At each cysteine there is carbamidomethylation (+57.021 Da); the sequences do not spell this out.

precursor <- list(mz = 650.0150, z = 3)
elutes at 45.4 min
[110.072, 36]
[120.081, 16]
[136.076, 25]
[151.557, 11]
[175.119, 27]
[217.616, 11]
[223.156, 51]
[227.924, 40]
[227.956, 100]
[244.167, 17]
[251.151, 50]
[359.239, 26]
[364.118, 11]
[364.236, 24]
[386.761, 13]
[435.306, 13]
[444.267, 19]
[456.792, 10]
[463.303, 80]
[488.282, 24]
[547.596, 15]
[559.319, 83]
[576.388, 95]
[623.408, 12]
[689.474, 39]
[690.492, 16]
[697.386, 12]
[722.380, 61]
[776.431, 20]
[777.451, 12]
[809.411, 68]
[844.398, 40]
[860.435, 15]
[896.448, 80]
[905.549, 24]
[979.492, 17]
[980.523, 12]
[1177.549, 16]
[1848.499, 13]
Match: HILVILTDM(ox)SSYAEALR
Reliability: secure
Next best: none
Theoretical neutral mass: 1947.0135 Da | Explained intensity: 69% | Bonds covered: 13 of 16 | Stretches of unproven order: H1-I2, T7-D8, A15-L16
Assigned peaks:
| m/z | ion |
|---|---|
| 110.072 | immonium H |
| 136.076 | immonium Y |
| 175.119 | y1+ |
| 223.156 | a2+ |
| 251.151 | b2+ |
| 359.239 | y3+ |
| 364.118 | int(TDM(ox)) |
| 364.236 | b3+ |
| 386.761 | b7-H2O++ |
| 435.306 | a4+ |
| 444.267 | b8-H2O++ |
| 463.303 | b4+ |
| 488.282 | y4+ |
| 559.319 | y5+ |
| 576.388 | b5+ |
| 689.474 | b6+ |
| 722.380 | y6+ |
| 809.411 | y7+ |
| 896.448 | y8+ |
| 905.549 | b8+ |
| 979.492 | y9-CH4SO+ |

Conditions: Species in the dataset: Mus musculus and Heterocephalus glaber. The study asks how naked mole-rat hearts handle glycogen under anoxia and whether amylase protein is present in naked mole-rat and mouse organs. Heart, liver and brain homogenates from both species were separated by SDS-PAGE, and bands in the expected amylase size ranges were excised and analysed by proteomics to verify amylase. Peptides were generated by digestion with trypsin. The spectra come from Orbitrap Exploris 480, and fragmentation was by HCD.